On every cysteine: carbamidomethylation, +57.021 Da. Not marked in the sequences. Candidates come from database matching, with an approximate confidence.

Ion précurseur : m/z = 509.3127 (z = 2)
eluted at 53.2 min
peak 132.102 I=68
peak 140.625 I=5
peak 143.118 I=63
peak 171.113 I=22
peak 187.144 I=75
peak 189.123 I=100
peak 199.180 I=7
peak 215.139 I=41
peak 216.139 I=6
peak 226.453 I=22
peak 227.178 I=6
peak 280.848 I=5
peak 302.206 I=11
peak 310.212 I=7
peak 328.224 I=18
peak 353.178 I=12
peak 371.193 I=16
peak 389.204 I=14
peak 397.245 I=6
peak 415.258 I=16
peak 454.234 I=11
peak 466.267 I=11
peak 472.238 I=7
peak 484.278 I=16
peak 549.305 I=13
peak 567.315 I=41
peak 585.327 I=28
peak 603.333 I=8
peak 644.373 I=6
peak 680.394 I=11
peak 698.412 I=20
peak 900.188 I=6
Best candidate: TIISSTILGL
Match probability: 99%
Modifications: none; Molecular formula: C46H84N10O15; Theoretical neutral mass: 1016.6118 Da; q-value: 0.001; Stretches of unproven order: T1-I2, S5-T6
Identified fragments: {"132.102": "y1", "171.113": "y2-H2O", "187.144": "a2", "189.123": "y2", "215.139": "b2", "302.206": "y3", "310.212": "b3-H2O", "328.224": "b3", "389.204": "ISST internal", "397.245": "b4-H2O", "415.258": "b4", "484.278": "b5-H2O", "585.327": "b6-H2O", "603.333": "b6", "698.412": "b7-H2O"}

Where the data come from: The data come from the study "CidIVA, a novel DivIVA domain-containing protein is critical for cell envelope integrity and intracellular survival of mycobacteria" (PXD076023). Digestion of the proteins employed trypsin. Spectra from orbitrap, fragmentation method HCD.